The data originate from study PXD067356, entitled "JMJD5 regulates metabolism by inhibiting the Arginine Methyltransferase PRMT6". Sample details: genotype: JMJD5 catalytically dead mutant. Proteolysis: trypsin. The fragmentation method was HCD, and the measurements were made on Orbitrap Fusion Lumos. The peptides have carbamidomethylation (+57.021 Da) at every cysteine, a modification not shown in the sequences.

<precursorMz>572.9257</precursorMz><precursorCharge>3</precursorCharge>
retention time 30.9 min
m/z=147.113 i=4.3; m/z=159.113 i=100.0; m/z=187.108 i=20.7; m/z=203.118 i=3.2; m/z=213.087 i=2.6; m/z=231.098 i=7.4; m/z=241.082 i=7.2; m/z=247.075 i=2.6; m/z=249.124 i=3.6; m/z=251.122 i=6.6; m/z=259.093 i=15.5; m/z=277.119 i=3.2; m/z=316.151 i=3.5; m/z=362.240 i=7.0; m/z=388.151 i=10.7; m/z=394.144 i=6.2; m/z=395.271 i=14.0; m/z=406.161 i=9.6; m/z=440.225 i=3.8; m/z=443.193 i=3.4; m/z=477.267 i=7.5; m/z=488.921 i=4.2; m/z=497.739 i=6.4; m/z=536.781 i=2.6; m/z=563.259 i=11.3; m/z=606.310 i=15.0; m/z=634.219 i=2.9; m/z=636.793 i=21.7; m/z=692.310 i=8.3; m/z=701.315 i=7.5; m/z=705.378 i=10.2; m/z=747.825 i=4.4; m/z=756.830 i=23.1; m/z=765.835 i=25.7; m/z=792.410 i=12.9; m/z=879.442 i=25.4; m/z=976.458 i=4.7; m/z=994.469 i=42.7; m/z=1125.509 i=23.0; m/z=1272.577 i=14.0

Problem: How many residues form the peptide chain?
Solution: Its length is 15 residues.

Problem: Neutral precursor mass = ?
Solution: 1715.755 Da, obtained as 3 × (m/z − 1.00728).

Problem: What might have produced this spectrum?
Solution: SVEEFMDSSVEDSKK
ID confidence: 99%

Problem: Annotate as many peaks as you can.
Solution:
y1	147.113
a2	159.113
b2	187.108
int EE-CO	231.098
int EE-H2O	241.082
int MD	247.075
int EF-CO	249.124
int EE	259.093
int EF	277.119
b3	316.151
y3	362.240
int EEF-H2O	388.151
int FMD	394.144
int EEF	406.161
y8(2+)	440.225
y4	477.267
y9(2+)	497.739
y10(2+)	563.259
y5	606.310
y11(2+)	636.793
y12-H2O(2+)	692.310
y12(2+)	701.315
y6	705.378
y13-H2O(2+)	756.830
y13(2+)	765.835
y7	792.410
y8	879.442
y9-H2O	976.458
y9	994.469
y10	1125.509
y11	1272.577

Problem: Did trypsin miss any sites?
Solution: It contains 1, located after K14.